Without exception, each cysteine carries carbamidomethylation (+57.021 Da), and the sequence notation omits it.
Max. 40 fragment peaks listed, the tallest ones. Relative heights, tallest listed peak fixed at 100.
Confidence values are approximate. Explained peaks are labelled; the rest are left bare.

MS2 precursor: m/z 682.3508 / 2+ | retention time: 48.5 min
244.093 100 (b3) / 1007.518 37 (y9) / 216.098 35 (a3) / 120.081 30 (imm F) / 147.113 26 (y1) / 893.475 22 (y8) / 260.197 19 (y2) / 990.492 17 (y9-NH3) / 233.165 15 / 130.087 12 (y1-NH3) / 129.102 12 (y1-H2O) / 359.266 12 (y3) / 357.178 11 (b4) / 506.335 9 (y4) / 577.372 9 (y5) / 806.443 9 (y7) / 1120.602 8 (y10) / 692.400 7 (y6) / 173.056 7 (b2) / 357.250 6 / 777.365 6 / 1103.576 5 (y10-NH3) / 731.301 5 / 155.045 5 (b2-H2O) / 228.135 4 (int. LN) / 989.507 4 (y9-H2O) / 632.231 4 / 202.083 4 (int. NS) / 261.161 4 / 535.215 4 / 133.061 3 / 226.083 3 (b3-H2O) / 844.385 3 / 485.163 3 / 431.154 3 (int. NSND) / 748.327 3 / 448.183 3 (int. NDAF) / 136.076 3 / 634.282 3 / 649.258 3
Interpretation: [+27.9949]-SGALNSNDAFVLK [70%]; S[+27.9949]GALNSNDAFVLK [15%]
The peaks do not settle the modification site.
Measured neutral mass: 1362.687 Da

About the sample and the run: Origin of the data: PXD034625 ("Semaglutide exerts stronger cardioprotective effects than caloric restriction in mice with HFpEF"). Taxon: Mus musculus. Experimental condition: material: blood plasma. Cleavage enzyme: trypsin. Note that fragmentation was by HCD.